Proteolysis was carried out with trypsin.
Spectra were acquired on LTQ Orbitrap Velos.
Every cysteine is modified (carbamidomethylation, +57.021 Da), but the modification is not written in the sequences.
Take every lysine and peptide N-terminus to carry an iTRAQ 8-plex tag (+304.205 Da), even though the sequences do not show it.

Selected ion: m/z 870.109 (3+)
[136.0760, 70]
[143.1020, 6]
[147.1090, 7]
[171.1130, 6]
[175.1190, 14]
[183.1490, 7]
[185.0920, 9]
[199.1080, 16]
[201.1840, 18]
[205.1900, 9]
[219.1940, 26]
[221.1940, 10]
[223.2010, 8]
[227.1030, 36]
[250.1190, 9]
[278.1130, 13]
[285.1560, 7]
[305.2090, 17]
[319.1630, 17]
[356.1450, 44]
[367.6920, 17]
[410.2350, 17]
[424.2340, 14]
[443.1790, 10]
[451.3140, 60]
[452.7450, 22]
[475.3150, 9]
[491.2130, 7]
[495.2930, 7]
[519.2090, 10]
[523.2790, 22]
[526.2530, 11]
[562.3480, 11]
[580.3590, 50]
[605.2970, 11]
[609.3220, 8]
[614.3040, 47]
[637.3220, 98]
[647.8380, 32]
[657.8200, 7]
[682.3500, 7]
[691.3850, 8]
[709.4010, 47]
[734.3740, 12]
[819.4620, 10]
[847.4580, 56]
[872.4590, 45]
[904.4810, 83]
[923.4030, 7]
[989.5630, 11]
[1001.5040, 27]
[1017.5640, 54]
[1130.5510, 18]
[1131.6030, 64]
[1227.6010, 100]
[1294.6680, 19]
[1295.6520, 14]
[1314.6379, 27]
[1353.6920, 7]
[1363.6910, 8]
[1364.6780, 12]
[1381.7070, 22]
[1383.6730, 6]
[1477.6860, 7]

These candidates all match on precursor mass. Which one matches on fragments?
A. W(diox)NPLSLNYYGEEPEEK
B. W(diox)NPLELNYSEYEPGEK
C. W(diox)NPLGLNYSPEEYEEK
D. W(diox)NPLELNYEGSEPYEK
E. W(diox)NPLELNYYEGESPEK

Answer: C

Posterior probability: 0.90
Fragment matches:
| m/z | ion |
|---|---|
| 451.3140 | y1 |
| 580.3590 | y2 |
| 709.4010 | y3 |
| 872.4590 | y4 |
| 1001.5040 | y5 |
| 1130.5510 | y6 |
| 1227.6010 | y7 |
| 614.3040 | y7++ |
| 1314.6379 | y8 |
| 657.8200 | y8++ |
| 1477.6860 | y9 |
| 523.2790 | b1 |
| 637.3220 | b2 |
| 734.3740 | b3 |
| 847.4580 | b4 |
| 904.4810 | b5 |
| 1017.5640 | b6 |
| 1131.6030 | b7 |
| 1294.6680 | b8 |
| 1381.7070 | b9 |
| 562.3480 | y2-H2O |
| 691.3850 | y3-H2O |
| 605.2970 | y7-H2O++ |
| 1363.6910 | b9-H2O |
| 1364.6780 | b9-NH3 |
| 609.3220 | a2 |
| 819.4620 | a4 |
| 989.5630 | a6 |
| 171.1130 | int. LG |
| 185.0920 | int. SP |
| 199.1080 | int. PE-CO |
| 227.1030 | int. PE |
| 250.1190 | int. NY-CO |
| 278.1130 | int. NY |
| 285.1560 | int. GLN |
| 356.1450 | int. PEE |
| 443.1790 | int. SPEE |
| 495.2930 | int. PLGLN |
| 519.2090 | int. PEEY |
| 136.0760 | Imm-Y |
| 305.2090 | cleaved tag |